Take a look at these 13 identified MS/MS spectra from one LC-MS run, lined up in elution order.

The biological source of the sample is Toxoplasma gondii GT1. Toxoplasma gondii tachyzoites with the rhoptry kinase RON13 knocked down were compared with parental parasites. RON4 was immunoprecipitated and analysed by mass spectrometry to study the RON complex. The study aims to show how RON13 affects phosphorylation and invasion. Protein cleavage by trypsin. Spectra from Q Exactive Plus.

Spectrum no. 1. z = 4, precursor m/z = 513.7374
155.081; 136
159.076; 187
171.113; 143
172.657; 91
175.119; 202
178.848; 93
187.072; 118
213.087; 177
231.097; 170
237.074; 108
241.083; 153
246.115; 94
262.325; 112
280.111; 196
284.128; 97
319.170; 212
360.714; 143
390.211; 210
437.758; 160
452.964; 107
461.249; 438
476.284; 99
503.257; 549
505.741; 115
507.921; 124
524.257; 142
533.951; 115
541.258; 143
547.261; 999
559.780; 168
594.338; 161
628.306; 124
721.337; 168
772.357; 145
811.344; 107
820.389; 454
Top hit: EEGPPTGEHAGEETKGEAAR - 90%
PTMs: none | Elemental formula: C83H130N26O35 | Share of listed intensity explained: 51% | Source protein: RRM domain-containing protein (TGGT1_206670, S7UUT7)
Ion assignments:
mz,ion
175.119,y1
503.257,y5
524.257,y10^2
559.780,y11^2
628.306,y12^2
721.337,y14^2
820.389,y16^2
547.261,y16^3
241.083,b2-H2O
231.097,a2
155.081,int. GP
159.076,int. TG
187.072,int. EG

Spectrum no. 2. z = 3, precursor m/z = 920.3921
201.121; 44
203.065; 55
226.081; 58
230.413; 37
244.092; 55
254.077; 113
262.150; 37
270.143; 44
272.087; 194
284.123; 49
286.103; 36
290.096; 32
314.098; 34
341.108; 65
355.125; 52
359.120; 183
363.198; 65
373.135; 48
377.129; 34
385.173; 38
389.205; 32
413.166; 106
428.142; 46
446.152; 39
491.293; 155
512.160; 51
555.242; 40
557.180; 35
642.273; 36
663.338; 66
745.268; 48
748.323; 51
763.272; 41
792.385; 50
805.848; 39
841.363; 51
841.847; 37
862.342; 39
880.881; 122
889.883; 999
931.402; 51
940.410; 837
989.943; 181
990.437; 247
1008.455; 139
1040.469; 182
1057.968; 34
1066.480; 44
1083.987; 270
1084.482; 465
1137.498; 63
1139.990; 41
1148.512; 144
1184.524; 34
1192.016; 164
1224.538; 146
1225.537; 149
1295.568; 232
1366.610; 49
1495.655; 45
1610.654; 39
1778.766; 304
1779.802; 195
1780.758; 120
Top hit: DSSSSESTVTPADEAASESEEGDKTSR - 99%
PTMs: none | Elemental formula: C106H171N31O55 | Share of listed intensity explained: 84% | Source protein: Dense granule protein 4 (GRA4, Q27002)
Ion assignments:
mz,ion
262.150,y2
363.198,y3
491.293,y4
663.338,y6
792.385,y7
1008.455,y9
1137.498,y10
1224.538,y11
1295.568,y12
1366.610,y13
1495.655,y14
748.323,y14^2
1610.654,y15
805.848,y15^2
841.363,y16^2
1778.766,y17
889.883,y17^2
940.410,y18^2
989.943,y19^2
1040.469,y20^2
1083.987,y21^2
1148.512,y22^2
1192.016,y23^2
203.065,b2
290.096,b3
377.129,b4
990.437,y9-H2O
880.881,y17-H2O^2
931.402,y18-H2O^2
1139.990,y22-NH3^2
272.087,b3-H2O
359.120,b4-H2O
446.152,b5-H2O
763.272,b8-H2O
862.342,b9-H2O
201.121,int. TV
270.143,int. TPA
284.123,int. PAD
385.173,int. TPAD
389.205,int. STVT
413.166,int. PADE
555.242,int. PADEAA
1084.482,y21^2+i
1225.537,y11+i

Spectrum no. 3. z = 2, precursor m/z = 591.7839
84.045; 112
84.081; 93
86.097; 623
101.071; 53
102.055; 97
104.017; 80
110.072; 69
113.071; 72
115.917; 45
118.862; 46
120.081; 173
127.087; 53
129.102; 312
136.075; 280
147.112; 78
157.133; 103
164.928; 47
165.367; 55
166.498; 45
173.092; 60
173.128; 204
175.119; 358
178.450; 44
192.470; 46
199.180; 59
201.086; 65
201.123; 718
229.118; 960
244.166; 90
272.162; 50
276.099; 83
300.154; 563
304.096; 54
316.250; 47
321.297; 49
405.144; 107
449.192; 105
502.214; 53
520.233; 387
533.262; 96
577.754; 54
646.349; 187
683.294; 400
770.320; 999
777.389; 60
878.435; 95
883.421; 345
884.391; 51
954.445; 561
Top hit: VEALSYAC[Carbamidomethyl]NR - 99%
PTMs: carbamidomethylation on C8 | Elemental formula: C49H79N15O17S | Share of listed intensity explained: 68% | Source protein: Putative myosin heavy chain (TGGT1_208370, S7UJT6)
Ion assignments:
mz,ion
175.119,y1
449.192,y3
520.233,y4
683.294,y5
770.320,y6
954.445,y8
229.118,b2
300.154,b3
201.123,a2
272.162,a3
173.092,int. EA-CO
201.086,int. EA
84.045,Imm-E-H2O
86.097,Imm-L/I
102.055,Imm-E
136.075,Imm-Y

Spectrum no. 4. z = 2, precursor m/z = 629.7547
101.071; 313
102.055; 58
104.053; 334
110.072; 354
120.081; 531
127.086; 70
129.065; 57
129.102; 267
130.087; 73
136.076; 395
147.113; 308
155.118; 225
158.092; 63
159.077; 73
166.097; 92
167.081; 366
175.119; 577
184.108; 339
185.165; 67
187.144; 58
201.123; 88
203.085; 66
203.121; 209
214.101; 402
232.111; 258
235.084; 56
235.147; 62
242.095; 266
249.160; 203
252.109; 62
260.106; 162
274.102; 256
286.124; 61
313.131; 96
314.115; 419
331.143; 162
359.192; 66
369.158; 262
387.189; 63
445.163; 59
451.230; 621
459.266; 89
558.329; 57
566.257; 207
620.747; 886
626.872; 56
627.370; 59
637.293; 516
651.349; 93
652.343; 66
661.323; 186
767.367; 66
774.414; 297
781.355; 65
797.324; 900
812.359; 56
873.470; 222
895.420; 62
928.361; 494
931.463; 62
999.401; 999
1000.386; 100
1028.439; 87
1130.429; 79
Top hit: QMAMC[Carbamidomethyl]ADFER - 99%
PTMs: carbamidomethylation on C5 | Elemental formula: C50H79N15O17S3 | Share of listed intensity explained: 56% | Source protein: aspartate--tRNA ligase (TGGT1_202530, S7WAH7)
Ion assignments:
mz,ion
175.119,y1
451.230,y3
566.257,y4
637.293,y5
797.324,y6
928.361,y7
999.401,y8
260.106,b2
331.143,b3
158.092,y1-NH3
242.095,b2-H2O
313.131,b3-H2O
314.115,b3-NH3
101.071,a1
232.111,a2
620.747,precursor-H2O^2
203.085,int. MA
102.055,Imm-E
104.053,Imm-M
120.081,Imm-F

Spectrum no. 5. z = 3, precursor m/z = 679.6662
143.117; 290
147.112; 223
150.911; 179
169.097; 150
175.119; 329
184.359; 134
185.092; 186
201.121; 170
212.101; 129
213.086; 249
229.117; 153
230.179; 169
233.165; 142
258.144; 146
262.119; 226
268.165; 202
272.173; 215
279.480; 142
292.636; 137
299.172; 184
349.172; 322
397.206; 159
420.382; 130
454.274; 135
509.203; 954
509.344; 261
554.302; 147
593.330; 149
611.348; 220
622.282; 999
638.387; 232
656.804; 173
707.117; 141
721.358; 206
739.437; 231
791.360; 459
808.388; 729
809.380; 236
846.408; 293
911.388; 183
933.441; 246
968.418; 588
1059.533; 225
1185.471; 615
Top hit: KLPAVETLGC[Carbamidomethyl]C[Carbamidomethyl]SVIC[Carbamidomethyl]SDK - 99%
PTMs: carbamidomethylation on C10, carbamidomethylation on C11 and carbamidomethylation on C15 | Elemental formula: C84H145N23O29S3 | Share of listed intensity explained: 56% | Source protein: P-type sodium-transporting ATPase4 (TGGT1_278660, S7UZZ0)
Ion assignments:
mz,ion
147.112,y1
349.172,y3
509.203,y4
622.282,y5
721.358,y6
808.388,y7
968.418,y8
1185.471,y10
509.344,b5
638.387,b6
739.437,b7
791.360,y7-NH3
169.097,int. PA
201.121,int. VE-CO
229.117,int. VE
268.165,int. PAV
397.206,int. PAVE

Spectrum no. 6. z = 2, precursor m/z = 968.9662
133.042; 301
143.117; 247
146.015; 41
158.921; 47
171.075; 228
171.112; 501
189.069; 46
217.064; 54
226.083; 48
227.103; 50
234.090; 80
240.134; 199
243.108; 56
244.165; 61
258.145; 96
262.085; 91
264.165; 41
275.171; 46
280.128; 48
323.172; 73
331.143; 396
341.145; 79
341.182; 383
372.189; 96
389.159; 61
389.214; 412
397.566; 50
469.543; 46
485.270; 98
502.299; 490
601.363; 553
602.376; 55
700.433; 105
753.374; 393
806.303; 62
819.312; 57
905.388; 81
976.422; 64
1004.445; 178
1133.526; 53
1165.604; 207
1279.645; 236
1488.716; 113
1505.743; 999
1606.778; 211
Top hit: AVC[Carbamidomethyl]TPENGC[Carbamidomethyl]TFVVLNQK - 99%
PTMs: carbamidomethylation on C3 and carbamidomethylation on C9 | Elemental formula: C82H133N23O27S2 | Share of listed intensity explained: 75% | Source protein: Putative TCP-1 chaperonin (TGGT1_318410, A0A125YLR7)
Ion assignments:
mz,ion
275.171,y2
389.214,y3
502.299,y4
601.363,y5
700.433,y6
1165.604,y10
1279.645,y11
1505.743,y13
753.374,y13^2
1606.778,y14
171.112,b2
331.143,b3
258.145,y2-NH3
372.189,y3-NH3
485.270,y4-NH3
1488.716,y13-NH3
143.117,a2
227.103,int. PE
234.090,int. C[Carbamidomethyl]T-CO
243.108,int. NQ
262.085,int. C[Carbamidomethyl]T
341.145,int. PEN
133.042,Imm-C(cam)

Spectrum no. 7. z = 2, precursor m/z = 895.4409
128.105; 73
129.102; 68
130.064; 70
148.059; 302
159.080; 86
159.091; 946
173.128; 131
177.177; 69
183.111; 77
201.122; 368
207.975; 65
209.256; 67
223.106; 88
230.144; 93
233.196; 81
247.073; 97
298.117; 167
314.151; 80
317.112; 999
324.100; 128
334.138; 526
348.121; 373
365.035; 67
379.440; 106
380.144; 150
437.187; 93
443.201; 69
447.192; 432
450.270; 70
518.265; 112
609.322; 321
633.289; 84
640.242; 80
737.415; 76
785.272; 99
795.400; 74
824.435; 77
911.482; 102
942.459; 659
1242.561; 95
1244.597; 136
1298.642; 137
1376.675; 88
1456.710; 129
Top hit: VTMDVSSKPPATIEWE - 90%
PTMs: none | Elemental formula: C79H124N18O27S | Share of listed intensity explained: 57% | Source protein: GMP synthase [glutamine-hydrolyzing] (TGGT1_230450, S7WIM0)
Ion assignments:
mz,ion
148.059,y1
334.138,y2
942.459,y8
1244.597,y11
201.122,b2
447.192,b4
633.289,b6
1456.710,b14
183.111,b2-H2O
314.151,b3-H2O
173.128,a2
247.073,int. MD
348.121,int. TMD
609.322,int. PPATIE
159.091,Imm-W

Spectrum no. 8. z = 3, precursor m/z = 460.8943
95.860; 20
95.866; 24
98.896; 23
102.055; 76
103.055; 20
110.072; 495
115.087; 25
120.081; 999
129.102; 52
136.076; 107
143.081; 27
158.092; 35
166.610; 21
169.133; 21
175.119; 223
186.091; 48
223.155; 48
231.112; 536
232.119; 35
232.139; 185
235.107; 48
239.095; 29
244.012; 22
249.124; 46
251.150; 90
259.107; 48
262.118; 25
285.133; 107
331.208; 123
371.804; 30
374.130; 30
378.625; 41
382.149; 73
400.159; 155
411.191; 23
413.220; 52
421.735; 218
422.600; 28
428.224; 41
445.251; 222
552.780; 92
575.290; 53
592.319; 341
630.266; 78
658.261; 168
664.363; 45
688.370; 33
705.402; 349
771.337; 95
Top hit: EFDFHLFNVGR - 99%
PTMs: none | Elemental formula: C65H89N17O17 | Share of listed intensity explained: 76% | Source protein: Alpha-1,4 glucan phosphorylase (TGGT1_310670, S7UT34)
Ion assignments:
mz,ion
175.119,y1
232.139,y2
331.208,y3
445.251,y4
592.319,y5
705.402,y6
421.735,y7^2
552.780,y9^2
158.092,y1-NH3
428.224,y4-NH3
575.290,y5-NH3
688.370,y6-NH3
413.220,y7-NH3^2
259.107,b2-H2O
374.130,b3-H2O
658.261,b5-H2O
771.337,b6-H2O
102.055,a1
249.124,a2
223.155,int. HL-CO
251.150,int. HL
262.118,int. FN
285.133,int. FH
400.159,int. DFH
110.072,Imm-H
120.081,Imm-F

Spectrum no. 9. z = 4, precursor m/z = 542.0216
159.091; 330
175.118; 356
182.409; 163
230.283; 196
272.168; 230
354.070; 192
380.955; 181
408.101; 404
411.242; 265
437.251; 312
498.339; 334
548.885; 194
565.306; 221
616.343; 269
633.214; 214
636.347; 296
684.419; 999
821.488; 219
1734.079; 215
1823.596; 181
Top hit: LHC[Carbamidomethyl]EFTQEEVAHWLLPR - 90%
PTMs: carbamidomethylation on C3 | Elemental formula: C98H145N27O27S | Share of listed intensity explained: 52% | Source protein: Glycylpeptide N-tetradecanoyltransferase (TGGT1_209160, S7UJD9)
Ion assignments:
mz,ion
175.118,y1
272.168,y2
498.339,y4
684.419,y5
821.488,y6
411.242,y6^2
616.343,y10-H2O^2
159.091,Imm-W

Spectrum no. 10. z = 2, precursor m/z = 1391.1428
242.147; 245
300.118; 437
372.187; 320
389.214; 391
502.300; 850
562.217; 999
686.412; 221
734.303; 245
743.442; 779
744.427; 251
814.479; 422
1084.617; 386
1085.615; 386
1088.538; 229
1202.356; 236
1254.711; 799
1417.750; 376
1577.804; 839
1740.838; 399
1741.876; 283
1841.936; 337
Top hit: SGYPSDFDATYC[Carbamidomethyl]YGLGNVAGALIQNK - 90%
PTMs: carbamidomethylation on C12 | Elemental formula: C123H181N31O41S | Share of listed intensity explained: 76% | Source protein: Pyrophosphate--fructose 6-phosphate 1-phosphotransferase (TGGT1_226960, A0A125YKV5)
Ion assignments:
mz,ion
389.214,y3
502.300,y4
686.412,y6
743.442,y7
814.479,y8
1084.617,y11
1254.711,y13
1577.804,y15
1841.936,y17
372.187,y3-NH3
300.118,int. PSD
562.217,int. PSDFD
1085.615,y11+i

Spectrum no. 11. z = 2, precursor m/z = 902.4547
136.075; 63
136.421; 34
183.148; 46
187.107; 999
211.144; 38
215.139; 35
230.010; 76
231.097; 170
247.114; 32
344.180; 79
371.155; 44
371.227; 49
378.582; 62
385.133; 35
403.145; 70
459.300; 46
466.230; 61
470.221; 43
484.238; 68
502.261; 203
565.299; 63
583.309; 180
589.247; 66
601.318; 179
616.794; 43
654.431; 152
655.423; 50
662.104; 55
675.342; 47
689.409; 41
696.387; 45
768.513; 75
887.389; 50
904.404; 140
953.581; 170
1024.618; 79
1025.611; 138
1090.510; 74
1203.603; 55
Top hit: TELSAVLPLYQTDGEPA - 90%
PTMs: none | Elemental formula: C80H126N18O29 | Share of listed intensity explained: 59%
Ion assignments:
mz,ion
187.107,y2
589.247,y6
1090.510,y10
231.097,b2
344.180,b3
601.318,b6
484.238,b5-H2O
583.309,b6-H2O
696.387,b7-H2O
183.148,int. LP-CO
211.144,int. LP
371.227,int. LSAV
403.145,int. TDGE
502.261,int. PLYQ
136.075,Imm-Y

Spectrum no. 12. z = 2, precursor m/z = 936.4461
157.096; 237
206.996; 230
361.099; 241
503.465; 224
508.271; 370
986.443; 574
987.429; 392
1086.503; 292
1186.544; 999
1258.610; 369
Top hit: VGVETEATVFTDDFWR - 90%
PTMs: none | Elemental formula: C85H122N20O28 | Share of listed intensity explained: 55% | Source protein: E1 ubiquitin-activating enzyme (TGGT1_290290, S7UQ93)
Ion assignments:
mz,ion
508.271,y3
986.443,y7
1186.544,y9
157.096,b2

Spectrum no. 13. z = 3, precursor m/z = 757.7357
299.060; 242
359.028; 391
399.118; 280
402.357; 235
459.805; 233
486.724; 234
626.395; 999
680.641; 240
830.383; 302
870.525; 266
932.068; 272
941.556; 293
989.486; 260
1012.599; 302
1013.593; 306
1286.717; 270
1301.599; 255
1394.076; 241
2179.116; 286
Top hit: RGPFDAGEAASSLAAMLPLLQR - 90%
PTMs: none | Elemental formula: C99H163N29O30S | Share of listed intensity explained: 46% | Source protein: Leucine rich repeat protein (TGGT1_313370, S7W864)
Ion assignments:
mz,ion
626.395,y5
870.525,y7
941.556,y8
1012.599,y9
830.383,b8
486.724,b10^2
1013.593,y9+i